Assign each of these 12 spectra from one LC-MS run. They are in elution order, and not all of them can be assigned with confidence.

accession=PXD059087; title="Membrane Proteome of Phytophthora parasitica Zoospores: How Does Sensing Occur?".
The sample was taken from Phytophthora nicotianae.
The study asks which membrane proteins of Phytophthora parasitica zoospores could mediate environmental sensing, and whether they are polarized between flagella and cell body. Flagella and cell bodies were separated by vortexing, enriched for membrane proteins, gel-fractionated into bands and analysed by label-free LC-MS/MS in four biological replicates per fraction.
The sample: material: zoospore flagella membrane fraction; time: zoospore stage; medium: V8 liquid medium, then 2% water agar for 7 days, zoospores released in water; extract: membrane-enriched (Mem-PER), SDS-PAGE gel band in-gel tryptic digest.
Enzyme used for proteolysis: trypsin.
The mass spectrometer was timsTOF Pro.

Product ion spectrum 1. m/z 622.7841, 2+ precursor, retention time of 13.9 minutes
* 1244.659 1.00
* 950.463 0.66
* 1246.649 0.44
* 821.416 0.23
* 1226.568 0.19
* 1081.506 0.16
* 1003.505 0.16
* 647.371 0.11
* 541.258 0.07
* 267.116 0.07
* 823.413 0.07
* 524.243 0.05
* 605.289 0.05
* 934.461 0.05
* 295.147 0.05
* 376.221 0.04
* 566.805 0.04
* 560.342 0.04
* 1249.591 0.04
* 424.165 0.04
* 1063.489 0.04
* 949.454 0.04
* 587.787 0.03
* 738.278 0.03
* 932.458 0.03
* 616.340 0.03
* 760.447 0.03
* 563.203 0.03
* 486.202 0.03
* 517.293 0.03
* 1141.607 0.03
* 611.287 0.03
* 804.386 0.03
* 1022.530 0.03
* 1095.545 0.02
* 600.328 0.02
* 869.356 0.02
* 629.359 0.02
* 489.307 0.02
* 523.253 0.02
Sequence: YMEC(+71.04)SALTQK (prob. 0.90)
Molecular formula: C52H85N13O18S2
Theoretical neutral mass: 1243.5577 Da
Peak annotations:
267.116: a2
376.221: y3
489.307: y4
541.258: y9++
560.342: y5
629.359: y6-H2O
647.371: y6
804.386: y7-NH3
821.416: y7
869.356: b7
932.458: y8-H2O
950.463: y8
1063.489: y9-H2O
1081.506: y9

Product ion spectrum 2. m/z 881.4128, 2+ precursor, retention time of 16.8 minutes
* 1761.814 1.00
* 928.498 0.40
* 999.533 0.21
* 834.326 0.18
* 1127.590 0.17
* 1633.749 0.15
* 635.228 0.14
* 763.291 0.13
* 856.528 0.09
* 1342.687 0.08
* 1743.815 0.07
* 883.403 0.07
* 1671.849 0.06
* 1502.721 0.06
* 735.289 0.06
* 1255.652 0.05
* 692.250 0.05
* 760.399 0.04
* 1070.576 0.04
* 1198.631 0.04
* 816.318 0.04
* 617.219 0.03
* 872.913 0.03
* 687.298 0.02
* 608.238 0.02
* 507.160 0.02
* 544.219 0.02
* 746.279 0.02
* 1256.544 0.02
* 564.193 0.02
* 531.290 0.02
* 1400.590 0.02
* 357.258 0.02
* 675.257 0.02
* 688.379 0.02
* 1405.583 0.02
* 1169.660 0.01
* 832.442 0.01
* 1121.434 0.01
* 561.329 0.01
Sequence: GAMC(+57.02)SGAGAAPAGTAC(+71.04)PLK (prob. 0.70); or none of these (prob. 0.30)
Peak annotations:
531.290: y4
564.193: b6
617.219: b7-H2O
635.228: b7
692.250: b8
735.289: a9
760.399: y7
763.291: b9
816.318: b10-H2O
834.326: b10
928.498: y9
999.533: y10
1070.576: y11
1127.590: y12
1198.631: y13
1255.652: y14
1342.687: y15
1405.583: b16
1502.721: y16
1633.749: y17
1761.814: prec

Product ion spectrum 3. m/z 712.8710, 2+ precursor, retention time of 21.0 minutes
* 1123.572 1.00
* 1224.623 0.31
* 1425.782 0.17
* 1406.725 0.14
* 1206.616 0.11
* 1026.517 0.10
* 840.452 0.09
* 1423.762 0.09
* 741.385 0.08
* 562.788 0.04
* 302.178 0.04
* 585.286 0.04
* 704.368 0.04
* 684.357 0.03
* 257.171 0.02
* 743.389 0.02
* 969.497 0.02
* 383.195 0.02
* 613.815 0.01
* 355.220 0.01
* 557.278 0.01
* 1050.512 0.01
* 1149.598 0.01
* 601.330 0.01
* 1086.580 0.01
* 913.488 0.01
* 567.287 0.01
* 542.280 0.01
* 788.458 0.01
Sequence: SLTPGQ(+0.98)VGVYTSSK (prob. 0.99)
Molecular formula: C62H101N15O23
Theoretical neutral mass: 1423.7195 Da
Peak annotations:
383.195: int(PGQ(+0.98)V)
567.287: b6-H2O
585.286: b6
684.357: b7
741.385: b8
840.452: b9
969.497: y9
1026.517: y10
1123.572: y11
1206.616: y12-H2O
1224.623: y12

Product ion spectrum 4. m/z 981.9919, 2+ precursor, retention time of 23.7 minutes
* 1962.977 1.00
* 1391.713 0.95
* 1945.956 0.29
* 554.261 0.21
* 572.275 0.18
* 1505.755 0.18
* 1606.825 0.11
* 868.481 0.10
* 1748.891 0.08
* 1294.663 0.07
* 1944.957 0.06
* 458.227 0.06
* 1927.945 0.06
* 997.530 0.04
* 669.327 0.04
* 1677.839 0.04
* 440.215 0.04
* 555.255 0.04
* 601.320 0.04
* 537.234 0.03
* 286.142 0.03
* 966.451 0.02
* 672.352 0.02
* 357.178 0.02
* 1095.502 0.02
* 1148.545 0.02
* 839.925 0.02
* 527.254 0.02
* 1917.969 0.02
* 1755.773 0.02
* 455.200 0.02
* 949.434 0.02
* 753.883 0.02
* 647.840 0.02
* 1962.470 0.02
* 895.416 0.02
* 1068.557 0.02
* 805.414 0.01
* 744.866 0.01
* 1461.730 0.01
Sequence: DVAATNPPEAEPVAVEEPK (prob. 0.99)
Molecular formula: C85H135N21O32
Theoretical neutral mass: 1961.9582 Da
Peak annotations:
286.142: b3
357.178: b4
440.215: b5-H2O
458.227: b5
554.261: b6-H2O
555.255: b6-NH3
572.275: b6
601.320: y5
647.840: y12++
669.327: b7
672.352: y6
744.866: y14-NH3++
868.481: y8
895.416: b9
949.434: b10-NH3
966.451: b10
997.530: y9
1068.557: y10
1095.502: b11
1294.663: y12
1391.713: y13
1461.730: b15
1505.755: y14
1606.825: y15
1677.839: y16
1748.891: y17
1962.977: prec

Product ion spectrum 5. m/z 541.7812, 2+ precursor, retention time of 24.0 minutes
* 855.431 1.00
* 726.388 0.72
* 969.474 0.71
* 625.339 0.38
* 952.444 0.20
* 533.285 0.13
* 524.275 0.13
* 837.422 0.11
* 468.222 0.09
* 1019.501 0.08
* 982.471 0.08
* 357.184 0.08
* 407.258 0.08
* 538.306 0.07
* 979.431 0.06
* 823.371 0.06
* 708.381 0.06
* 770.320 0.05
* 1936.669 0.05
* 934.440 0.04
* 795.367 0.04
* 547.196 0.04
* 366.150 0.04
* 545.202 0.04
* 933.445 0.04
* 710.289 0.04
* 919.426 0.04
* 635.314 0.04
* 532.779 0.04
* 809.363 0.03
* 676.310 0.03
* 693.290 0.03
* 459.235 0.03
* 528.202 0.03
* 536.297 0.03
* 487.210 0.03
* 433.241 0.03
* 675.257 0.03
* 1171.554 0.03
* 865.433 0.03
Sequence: LNQ(+0.98)TSMFIK (prob. 0.99)
Molecular formula: C48H79N11O15S
Theoretical neutral mass: 1081.5478 Da
Peak annotations:
357.184: b3
366.150: int(SMF)
407.258: y3
532.779: prec-H2O++
538.306: y4
625.339: y5
676.310: b6
708.381: y6-H2O
726.388: y6
823.371: b7
837.422: y7-H2O
855.431: y7
919.426: b8-NH3
952.444: y8-NH3
969.474: y8

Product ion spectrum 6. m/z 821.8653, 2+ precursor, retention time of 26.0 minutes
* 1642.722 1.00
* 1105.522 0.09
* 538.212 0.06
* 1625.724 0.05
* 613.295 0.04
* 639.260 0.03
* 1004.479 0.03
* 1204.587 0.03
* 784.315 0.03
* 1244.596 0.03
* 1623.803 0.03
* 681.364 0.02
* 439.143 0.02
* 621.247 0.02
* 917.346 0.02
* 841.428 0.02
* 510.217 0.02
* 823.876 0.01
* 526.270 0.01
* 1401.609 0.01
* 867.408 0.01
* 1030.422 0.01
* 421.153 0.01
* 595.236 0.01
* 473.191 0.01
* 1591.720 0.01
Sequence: C(+39.99)HSAVTYDISSYTR (prob. 0.35); or none of these (prob. 0.65)
Peak annotations:
439.143: b4
510.217: a5
526.270: y4
538.212: b5
613.295: y5
621.247: b6-H2O
639.260: b6
784.315: b7-H2O
917.346: b8
1004.479: y8
1030.422: b9
1105.522: y9
1204.587: y10
1642.722: prec

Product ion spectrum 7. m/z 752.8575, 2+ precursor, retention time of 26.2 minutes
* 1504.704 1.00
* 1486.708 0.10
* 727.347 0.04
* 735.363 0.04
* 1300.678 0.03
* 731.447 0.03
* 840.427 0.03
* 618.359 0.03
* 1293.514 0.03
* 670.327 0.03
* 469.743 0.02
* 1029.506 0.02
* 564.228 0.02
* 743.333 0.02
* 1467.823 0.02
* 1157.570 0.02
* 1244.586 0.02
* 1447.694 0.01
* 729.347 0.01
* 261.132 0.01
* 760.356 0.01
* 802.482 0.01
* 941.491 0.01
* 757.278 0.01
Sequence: PYSESTIGASFMSK (prob. 0.90)
Molecular formula: C66H101N15O23S
Theoretical neutral mass: 1503.6915 Da
Peak annotations:
564.228: b5
670.327: y6
727.347: y7
760.356: b7-H2O
840.427: y8
941.491: y9
1157.570: y11
1244.586: y12
1504.704: prec

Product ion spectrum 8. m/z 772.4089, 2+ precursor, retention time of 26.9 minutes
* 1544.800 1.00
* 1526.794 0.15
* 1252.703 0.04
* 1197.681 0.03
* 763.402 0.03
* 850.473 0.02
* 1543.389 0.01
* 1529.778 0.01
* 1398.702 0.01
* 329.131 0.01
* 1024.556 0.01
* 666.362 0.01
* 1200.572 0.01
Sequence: MSQPLHVAEVFTGK (prob. 0.60); or none of these (prob. 0.40)
Peak annotations:
329.131: b3-H2O
763.402: prec-H2O++
850.473: y8
1197.681: y11

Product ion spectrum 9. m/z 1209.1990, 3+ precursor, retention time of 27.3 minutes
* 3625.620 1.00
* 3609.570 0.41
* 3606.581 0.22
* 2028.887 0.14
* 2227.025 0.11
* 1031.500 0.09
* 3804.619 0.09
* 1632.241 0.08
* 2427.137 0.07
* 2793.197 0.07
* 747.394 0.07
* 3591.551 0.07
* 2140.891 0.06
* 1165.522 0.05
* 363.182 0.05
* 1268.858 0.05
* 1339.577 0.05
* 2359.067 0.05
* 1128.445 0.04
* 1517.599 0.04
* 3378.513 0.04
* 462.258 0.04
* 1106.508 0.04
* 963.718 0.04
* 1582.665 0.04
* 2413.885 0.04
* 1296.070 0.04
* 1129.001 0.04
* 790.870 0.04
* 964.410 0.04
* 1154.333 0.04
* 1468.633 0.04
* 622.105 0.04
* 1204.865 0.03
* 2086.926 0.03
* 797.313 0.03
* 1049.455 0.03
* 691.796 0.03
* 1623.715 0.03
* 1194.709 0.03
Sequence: TYTDGVC(+57.02)GSGEAVTTVTASQTANSC(+57.02)ASDSN(+0.98)GIVDTK (prob. 0.55); or none of these (prob. 0.45)
Peak annotations:
363.182: y3
462.258: y4
747.394: y7
797.313: b7
1468.633: y14
2086.926: b21
2359.067: b24

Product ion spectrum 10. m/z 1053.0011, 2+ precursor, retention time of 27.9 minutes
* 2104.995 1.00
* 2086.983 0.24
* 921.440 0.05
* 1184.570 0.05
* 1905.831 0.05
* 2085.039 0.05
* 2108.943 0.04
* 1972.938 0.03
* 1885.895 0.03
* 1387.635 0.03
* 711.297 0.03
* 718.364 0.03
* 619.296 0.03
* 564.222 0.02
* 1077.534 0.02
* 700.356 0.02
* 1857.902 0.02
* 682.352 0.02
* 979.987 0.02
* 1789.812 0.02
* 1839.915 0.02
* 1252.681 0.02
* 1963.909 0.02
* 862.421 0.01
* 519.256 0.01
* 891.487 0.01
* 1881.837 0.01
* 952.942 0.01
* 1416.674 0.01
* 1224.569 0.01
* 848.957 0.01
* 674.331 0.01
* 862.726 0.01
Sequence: TVTTDTVYM(+15.99)RPIFSGATDN (prob. 0.99)
Molecular formula: C90H141N23O33S
Theoretical neutral mass: 2103.9783 Da
Peak annotations:
564.222: y6
619.296: b6
700.356: b7-H2O
711.297: y7
718.364: b7
921.440: y9
952.942: y17++
1077.534: y10
1184.570: b10
1224.569: y11
1387.635: y12
1839.915: b17-H2O
1857.902: b17
1972.938: b18
2104.995: prec

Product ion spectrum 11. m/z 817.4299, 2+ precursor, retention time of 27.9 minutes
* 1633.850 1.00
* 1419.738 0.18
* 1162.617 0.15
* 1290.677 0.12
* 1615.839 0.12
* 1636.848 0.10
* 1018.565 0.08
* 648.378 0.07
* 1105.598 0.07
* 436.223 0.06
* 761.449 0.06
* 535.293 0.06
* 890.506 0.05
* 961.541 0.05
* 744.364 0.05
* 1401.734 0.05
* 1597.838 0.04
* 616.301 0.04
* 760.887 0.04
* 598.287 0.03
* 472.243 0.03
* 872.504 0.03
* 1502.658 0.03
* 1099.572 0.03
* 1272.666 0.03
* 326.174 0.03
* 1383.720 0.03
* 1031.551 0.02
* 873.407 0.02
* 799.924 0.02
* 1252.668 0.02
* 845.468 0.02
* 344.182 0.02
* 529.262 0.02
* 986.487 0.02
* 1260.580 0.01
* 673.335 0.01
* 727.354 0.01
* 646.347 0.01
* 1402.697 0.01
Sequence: LTEQGSGAEILVTGMK (prob. 0.99)
Molecular formula: C69H120N18O25S
Theoretical neutral mass: 1632.8393 Da
Peak annotations:
326.174: b3-H2O
344.182: b3
436.223: y4
472.243: b4
529.262: b5
535.293: y5
598.287: b6-H2O
616.301: b6
648.378: y6
744.364: b8
760.887: y15++
761.449: y7
872.504: y8-H2O
873.407: b9
890.506: y8
961.541: y9
986.487: b10
1018.565: y10
1099.572: b11
1105.598: y11
1162.617: y12
1272.666: y13-H2O
1290.677: y13
1402.697: y14-NH3
1419.738: y14
1633.850: prec

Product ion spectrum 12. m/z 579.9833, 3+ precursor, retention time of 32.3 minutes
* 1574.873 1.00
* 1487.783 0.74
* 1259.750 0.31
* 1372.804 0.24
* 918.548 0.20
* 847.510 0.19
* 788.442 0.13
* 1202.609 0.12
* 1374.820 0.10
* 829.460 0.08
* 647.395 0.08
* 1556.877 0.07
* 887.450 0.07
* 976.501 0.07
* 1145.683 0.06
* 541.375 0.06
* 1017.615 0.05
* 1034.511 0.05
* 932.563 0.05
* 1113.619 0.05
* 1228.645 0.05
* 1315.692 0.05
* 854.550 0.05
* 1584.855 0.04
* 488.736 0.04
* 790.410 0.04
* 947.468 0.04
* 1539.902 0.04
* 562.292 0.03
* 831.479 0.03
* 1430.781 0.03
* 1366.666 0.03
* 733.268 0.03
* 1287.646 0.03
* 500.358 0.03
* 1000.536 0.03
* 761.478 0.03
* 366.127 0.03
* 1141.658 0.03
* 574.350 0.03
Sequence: YSDLNGRPFFPALIK (prob. 0.55); or none of these (prob. 0.45)
Peak annotations:
366.127: b3
541.375: y5
932.563: y8
1145.683: y10
1259.750: y11
1372.804: y12
1556.877: y14-H2O
1574.873: y14